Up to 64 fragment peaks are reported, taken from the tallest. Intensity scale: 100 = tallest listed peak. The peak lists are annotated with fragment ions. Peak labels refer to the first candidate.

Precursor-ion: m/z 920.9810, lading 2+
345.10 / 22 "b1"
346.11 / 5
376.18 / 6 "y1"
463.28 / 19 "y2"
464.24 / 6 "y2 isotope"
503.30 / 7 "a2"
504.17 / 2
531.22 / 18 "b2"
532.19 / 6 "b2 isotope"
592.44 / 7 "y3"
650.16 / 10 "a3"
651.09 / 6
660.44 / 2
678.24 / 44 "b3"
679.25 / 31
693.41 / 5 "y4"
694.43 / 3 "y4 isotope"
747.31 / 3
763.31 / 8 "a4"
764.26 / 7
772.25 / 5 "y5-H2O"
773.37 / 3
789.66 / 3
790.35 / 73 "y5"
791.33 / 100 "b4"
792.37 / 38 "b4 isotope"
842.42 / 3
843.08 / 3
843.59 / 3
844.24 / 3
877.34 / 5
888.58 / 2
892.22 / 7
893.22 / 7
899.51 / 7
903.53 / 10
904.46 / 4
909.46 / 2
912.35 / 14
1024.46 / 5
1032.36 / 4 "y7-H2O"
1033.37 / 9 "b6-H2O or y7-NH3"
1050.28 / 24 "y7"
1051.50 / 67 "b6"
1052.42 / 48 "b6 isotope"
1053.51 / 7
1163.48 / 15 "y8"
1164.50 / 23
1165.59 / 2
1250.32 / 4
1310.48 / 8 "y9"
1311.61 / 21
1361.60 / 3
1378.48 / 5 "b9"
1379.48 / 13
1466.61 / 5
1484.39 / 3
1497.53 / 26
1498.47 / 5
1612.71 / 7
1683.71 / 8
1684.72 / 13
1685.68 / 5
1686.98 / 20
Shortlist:
1) (+229.16)-DWFIEMPTESK(+229.16) | secure, 99%
Modified residues: a TMT 6/10/11-plex tag on the N-terminus and a TMT 6/10/11-plex tag on K11 | Formula: C79[13C]8H131N15[15N]2O24S | Monoisotopic mass: 1839.9483 Da | Explained intensity: 65% | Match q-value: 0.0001 | Protein: Microtubule-associated protein 2 (Map2, P20357) | Location: 262-272 | Neutral mass: 1839.947 Da

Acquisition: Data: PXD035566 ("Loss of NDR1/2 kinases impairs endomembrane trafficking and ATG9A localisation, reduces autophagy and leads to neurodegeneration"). The sample derives from Mus musculus. Experimental condition: strain: C57BL/6J background; material: hippocampus; time: postnatal day 20; extract: total proteome (phospho-enrichment flow-through), high-pH reversed-phase fraction; tmt mix: 5 control and 5 Ndr1/2 double knockout hippocampi; fraction: high-pH fraction 4. The enzyme used for digestion was trypsin. The mass spectrometer used was Orbitrap Eclipse, with CID as the fragmentation method. Fragment tolerance: 0.5 m/z.